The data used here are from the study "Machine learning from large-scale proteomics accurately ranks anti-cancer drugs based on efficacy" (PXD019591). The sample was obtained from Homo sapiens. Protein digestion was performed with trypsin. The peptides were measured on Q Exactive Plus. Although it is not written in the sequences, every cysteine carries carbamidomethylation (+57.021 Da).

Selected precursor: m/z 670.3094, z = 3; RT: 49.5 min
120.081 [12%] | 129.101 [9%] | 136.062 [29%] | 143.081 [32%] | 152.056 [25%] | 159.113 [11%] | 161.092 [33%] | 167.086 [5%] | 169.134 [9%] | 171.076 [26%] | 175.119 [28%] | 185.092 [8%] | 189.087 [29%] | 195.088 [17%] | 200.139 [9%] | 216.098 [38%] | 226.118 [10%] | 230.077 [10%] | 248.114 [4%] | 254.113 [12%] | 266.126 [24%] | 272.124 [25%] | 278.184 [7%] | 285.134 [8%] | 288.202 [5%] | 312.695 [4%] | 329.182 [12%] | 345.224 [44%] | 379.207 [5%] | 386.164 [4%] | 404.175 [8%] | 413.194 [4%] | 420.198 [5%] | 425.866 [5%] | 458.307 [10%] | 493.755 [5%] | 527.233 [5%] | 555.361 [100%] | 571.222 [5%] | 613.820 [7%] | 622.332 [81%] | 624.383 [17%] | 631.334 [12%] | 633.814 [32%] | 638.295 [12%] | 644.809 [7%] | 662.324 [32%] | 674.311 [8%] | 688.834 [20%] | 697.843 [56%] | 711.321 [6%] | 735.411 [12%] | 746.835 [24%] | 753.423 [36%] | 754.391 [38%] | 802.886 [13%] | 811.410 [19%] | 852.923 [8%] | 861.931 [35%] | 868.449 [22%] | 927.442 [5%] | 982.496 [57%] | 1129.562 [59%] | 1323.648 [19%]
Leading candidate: STTNIAGHFNDES(ph)PLGLR 99%
Modified residues: phosphorylation on S13
Elemental formula: C82H130N25O32P
Calculated mass: 2007.9051 Da
Precursor mass error: +0.6 ppm
Explained intensity: 71%
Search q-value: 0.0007
Measured neutral mass: 2007.906 Da
Peptide ends: one end was not made by the enzyme
Fragment annotation:
120.081 [12%] (imm(F)) | 129.101 [9%] (?) | 136.062 [29%] (?) | 143.081 [32%] (?) | 152.056 [25%] (?) | 159.113 [11%] (?) | 161.092 [33%] (a2) | 167.086 [5%] (?) | 169.134 [9%] (?) | 171.076 [26%] (b2-H2O) | 175.119 [28%] (y1) | 185.092 [8%] (?) | 189.087 [29%] (b2) | 195.088 [17%] (int(GH)) | 200.139 [9%] (?) | 216.098 [38%] (int(TN)) | 226.118 [10%] (?) | 230.077 [10%] (int(ND)) | 248.114 [4%] (?) | 254.113 [12%] (?) | 266.126 [24%] (int(AGH)) | 272.124 [25%] (b3-H2O) | 278.184 [7%] (y5^2+) | 285.134 [8%] (int(HF)) | 288.202 [5%] (y2) | 312.695 [4%] (y6-H3PO4^2+) | 329.182 [12%] (int(TNI)) | 345.224 [44%] (y3) | 379.207 [5%] (int(IAGH)) | 386.164 [4%] (b4-H2O) | 404.175 [8%] (b4) | 413.194 [4%] (int(AGHF)) | 420.198 [5%] (?) | 425.866 [5%] (?) | 458.307 [10%] (y4) | 493.755 [5%] (?) | 527.233 [5%] (?) | 555.361 [100%] (y5) | 571.222 [5%] (?) | 613.820 [7%] (?) | 622.332 [81%] (?) | 624.383 [17%] (y6-H3PO4) | 631.334 [12%] (?) | 633.814 [32%] (y11-H3PO4^2+) | 638.295 [12%] (?) | 644.809 [7%] (?) | 662.324 [32%] (y12-H3PO4^2+) | 674.311 [8%] (?) | 688.834 [20%] (?) | 697.843 [56%] (y13-H3PO4^2+) | 711.321 [6%] (y12^2+) | 735.411 [12%] (?) | 746.835 [24%] (y13^2+) | 753.423 [36%] (y7-H3PO4) | 754.391 [38%] (y14-H3PO4^2+) | 802.886 [13%] (?) | 811.410 [19%] (y15-H3PO4^2+) | 852.923 [8%] (?) | 861.931 [35%] (y16-H3PO4^2+) | 868.449 [22%] (y8-H3PO4) | 927.442 [5%] (?) | 982.496 [57%] (y9-H3PO4) | 1129.562 [59%] (y10-H3PO4) | 1323.648 [19%] (y12-H3PO4)